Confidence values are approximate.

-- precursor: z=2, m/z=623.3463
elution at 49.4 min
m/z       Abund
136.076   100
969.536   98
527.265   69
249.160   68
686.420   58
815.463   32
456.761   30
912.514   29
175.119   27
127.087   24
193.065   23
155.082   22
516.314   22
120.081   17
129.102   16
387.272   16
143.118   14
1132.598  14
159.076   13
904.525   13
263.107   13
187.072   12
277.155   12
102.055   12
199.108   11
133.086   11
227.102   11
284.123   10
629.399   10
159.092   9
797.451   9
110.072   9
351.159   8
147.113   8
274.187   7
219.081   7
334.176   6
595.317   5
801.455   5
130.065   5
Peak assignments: y1 +R = 175.119, y2 +V = 274.187, y3 +L = 387.272, y4 +E = 516.314, y5 +L = 629.399, y6 +G = 686.420, y7 +E = 815.463, y8 +P = 912.514, y8²⁺ = 456.761, y9 +G = 969.536, y10 +Y = 1132.598, b2 +LY = 277.155, b3 +G = 334.176, y7-H2O = 797.451, a2 = 249.160, internal GP-CO = 127.087, internal GP = 155.082, internal EG-CO = 159.076, internal EG = 187.072, internal PE-CO = 199.108, internal PE = 227.102, internal GPE = 284.123, imm E = 102.055, imm Y = 136.076
Call: LYGPEGLELVR
Probability correct: 99%
Competing matches: none
PTMs: none | Molecular formula: C57H92N14O17 | Precursor mass error: +1.3 ppm | Share of listed intensity explained: 74% | Bond coverage: 10 of 10 | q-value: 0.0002 | Source protein: Interferon regulatory factor 8 (IRF8, Q02556) | Residues: 241-251

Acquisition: Species sampled: Homo sapiens. Sample conditions: strain: Fujioka; material: cultured cells, crosslinked nuclear lysate; clinical group: acute myeloid leukemia; treatment: FOXC1 antibody pull-down; extract: RIME immunoprecipitate. The protein sample was treated with trypsin for digestion. MS instrument: Q Exactive | fragmentation: HCD.